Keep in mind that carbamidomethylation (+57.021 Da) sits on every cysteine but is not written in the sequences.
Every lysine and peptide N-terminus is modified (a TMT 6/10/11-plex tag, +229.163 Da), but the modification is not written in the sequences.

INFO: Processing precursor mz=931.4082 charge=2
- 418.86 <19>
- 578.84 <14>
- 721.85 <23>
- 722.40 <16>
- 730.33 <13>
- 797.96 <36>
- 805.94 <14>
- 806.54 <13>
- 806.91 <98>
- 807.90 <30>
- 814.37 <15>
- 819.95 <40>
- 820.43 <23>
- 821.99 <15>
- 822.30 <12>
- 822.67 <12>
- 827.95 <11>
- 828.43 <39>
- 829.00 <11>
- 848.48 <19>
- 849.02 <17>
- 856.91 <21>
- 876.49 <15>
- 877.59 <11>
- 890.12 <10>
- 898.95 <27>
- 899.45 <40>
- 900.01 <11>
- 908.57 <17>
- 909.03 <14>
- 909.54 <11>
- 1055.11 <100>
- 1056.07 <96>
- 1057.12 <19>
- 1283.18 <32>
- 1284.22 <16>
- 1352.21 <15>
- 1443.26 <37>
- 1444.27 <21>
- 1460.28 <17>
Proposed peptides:
1) HSQTDQEPMCP(ox)VGM, outside chance
2) HSQTDQEPMCPVGM(ox), outside chance
3) HSQTDQEPM(ox)CPVGM, outside chance
Neutral mass: 1860.802 Da
Peak identities for the leading candidate:
418.86	y4
578.84	y5
797.96	b5
806.91	y7
807.90	y7 M+1
828.43	b12^2
909.03	b6-NH3
1055.11	b7
1283.18	b9
1284.22	b9 M+1
1443.26	b10
1444.27	b10 M+1

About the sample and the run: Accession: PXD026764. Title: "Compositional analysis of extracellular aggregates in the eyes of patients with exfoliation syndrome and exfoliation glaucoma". The biological material was derived from Homo sapiens. The sample: material: lens capsule; fraction: 17% acetonitrile elution step. Protein digestion was performed with trypsin. Spectra from Orbitrap Fusion, fragmentation method CID. MS2 resolution: low (0.5 m/z tolerance).